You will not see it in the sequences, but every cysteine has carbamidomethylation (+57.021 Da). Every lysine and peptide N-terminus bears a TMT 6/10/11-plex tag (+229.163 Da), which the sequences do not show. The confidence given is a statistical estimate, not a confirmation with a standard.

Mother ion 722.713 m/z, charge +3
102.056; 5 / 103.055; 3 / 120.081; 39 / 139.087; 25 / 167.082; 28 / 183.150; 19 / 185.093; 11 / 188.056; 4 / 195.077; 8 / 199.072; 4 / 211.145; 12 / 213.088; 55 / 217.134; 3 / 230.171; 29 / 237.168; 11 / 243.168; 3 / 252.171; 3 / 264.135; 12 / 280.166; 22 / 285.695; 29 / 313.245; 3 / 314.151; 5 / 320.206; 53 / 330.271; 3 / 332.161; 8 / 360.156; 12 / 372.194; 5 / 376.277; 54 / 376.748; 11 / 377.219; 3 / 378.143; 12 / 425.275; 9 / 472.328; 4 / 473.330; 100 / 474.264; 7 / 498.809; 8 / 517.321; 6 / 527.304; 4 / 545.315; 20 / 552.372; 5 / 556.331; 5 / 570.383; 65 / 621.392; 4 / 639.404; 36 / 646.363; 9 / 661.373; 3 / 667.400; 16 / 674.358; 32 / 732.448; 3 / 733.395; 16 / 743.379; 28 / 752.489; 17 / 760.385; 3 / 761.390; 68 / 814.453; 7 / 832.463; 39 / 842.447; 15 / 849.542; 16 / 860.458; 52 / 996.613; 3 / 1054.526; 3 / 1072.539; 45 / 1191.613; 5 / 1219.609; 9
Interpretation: ARLLGT(+79.97)APQPS(+79.97)DPPK (prob. 90%)
Mods: phosphorylation on T6 and phosphorylation on S11
Theoretical neutral mass: 2165.1053 Da
Intensity explained: 28%
From protein: Death domain-associated protein 6 (Daxx, Q3UKR0)
Protein positions: 402-416
Species: Mus musculus
Observed mass: 2165.117 Da
Residues the ladder does not order: A1-L3, L4-P8, Q9-P13
Peak labels:
376.277 → y1
473.330 → y2
237.168 → y2^2+
570.383 → b3
285.695 → b3^2+
545.315 → b8^2+
667.400 → y4-H2O
552.372 → b3-H2O
230.171 → intact tag

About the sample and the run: Sample source (organism): Mus musculus. The sample: method: TMT labelled, phosphopeptide enrichment, LC-MS/MS. For digestion, trypsin was used. Fragmentation by HCD.